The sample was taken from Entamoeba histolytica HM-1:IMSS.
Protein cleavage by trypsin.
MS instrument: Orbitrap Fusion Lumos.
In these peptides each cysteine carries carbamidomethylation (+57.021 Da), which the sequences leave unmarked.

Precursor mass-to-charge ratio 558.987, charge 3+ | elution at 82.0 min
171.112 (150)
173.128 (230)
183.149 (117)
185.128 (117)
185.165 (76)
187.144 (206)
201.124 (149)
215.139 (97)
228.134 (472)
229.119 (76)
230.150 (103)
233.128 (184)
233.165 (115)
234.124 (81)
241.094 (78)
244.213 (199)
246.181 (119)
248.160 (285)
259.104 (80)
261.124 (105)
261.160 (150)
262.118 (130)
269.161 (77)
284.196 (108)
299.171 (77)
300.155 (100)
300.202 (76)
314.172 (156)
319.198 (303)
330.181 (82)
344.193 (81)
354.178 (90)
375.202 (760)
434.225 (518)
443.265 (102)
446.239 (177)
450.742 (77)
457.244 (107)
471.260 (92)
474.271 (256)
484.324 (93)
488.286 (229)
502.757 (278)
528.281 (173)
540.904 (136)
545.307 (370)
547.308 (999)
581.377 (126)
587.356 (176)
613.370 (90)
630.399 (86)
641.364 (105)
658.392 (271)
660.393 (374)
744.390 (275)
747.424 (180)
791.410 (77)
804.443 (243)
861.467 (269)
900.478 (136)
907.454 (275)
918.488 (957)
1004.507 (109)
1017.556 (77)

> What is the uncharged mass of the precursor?
First m/z − 1.00728, then × 3: 1673.939 Da.

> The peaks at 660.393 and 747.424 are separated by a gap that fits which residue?
A difference of 87.031 is observed; it matches serine (S), residue mass 87.032.

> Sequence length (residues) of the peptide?
The peptide is 17 residues long.

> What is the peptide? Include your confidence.
INFLVAVGGGSIIDATK [0.99]

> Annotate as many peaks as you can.
  171.112 internal VA
  173.128 internal SI-CO
  201.124 internal SI
  228.134 b2
  229.119 internal ID
  230.150 y2-H2O
  233.165 internal FL-CO
  234.124 internal NF-CO
  248.160 y2
  259.104 internal GGGS
  261.160 internal FL
  262.118 internal NF
  284.196 internal LVA
  300.155 internal IDA
  319.198 y3
  375.202 b3
  434.225 y4
  450.742 y10-H2O 2+
  471.260 b4-NH3
  474.271 internal NFLV
  488.286 b4
  547.308 y5
  587.356 b5
  630.399 a6
  641.364 b6-NH3
  658.392 b6
  660.393 y6
  747.424 y7
  804.443 y8
  861.467 y9
  900.478 y10-H2O
  918.488 y10
  1017.556 y11

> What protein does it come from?
NADP-dependent alcohol dehydrogenase 3 (ADH3, Q24857), residues 88 to 104.

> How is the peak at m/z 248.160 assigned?
The peak at m/z 248.160 belongs to y2, i.e. the last 2 residues (TK), charge 1+.